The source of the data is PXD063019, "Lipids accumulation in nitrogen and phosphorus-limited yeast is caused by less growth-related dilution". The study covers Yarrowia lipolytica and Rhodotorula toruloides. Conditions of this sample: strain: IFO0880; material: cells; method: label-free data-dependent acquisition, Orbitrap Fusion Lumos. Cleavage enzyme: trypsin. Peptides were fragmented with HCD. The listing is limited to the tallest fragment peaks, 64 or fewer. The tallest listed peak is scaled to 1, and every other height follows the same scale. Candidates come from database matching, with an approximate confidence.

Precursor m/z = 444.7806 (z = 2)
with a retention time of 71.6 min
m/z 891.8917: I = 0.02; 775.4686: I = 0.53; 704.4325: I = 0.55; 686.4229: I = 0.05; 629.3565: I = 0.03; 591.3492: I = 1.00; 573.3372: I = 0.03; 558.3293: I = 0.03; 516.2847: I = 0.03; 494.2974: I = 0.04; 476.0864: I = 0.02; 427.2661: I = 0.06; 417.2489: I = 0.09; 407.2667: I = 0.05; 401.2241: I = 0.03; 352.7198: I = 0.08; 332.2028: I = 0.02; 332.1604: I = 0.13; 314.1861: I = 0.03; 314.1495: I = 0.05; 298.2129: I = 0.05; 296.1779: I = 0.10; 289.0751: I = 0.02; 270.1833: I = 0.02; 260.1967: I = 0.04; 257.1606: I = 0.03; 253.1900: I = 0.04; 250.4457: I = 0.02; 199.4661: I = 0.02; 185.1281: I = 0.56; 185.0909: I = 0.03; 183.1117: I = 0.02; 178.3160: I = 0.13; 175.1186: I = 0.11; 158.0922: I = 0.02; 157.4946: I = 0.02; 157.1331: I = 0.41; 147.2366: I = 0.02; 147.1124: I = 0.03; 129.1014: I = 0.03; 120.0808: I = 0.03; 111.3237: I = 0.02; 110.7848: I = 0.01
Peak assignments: 147.1124 [y1], 260.1967 [y2], 407.2667 [y3], 494.2974 [y4], 591.3492 [y5], 296.1779 [y5²⁺], 704.4325 [y6], 352.7198 [y6²⁺], 775.4686 [y7], 185.1281 [b2], 298.2129 [b3], 129.1014 [y1-H2O], 573.3372 [y5-H2O], 686.4229 [y6-H2O], 157.1331 [a2], 185.0909 [int PS], 314.1495 [int PSF-H2O], 332.1604 [int PSF], 120.0808 [immonium F]
Best candidate: IALPSFIK
How sure: confident, 99%
Modifications: none
Theoretical neutral mass: 887.5480 Da
Precursor mass error: -1.6 ppm
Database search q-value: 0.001
Cleavage: one end was not made by the enzyme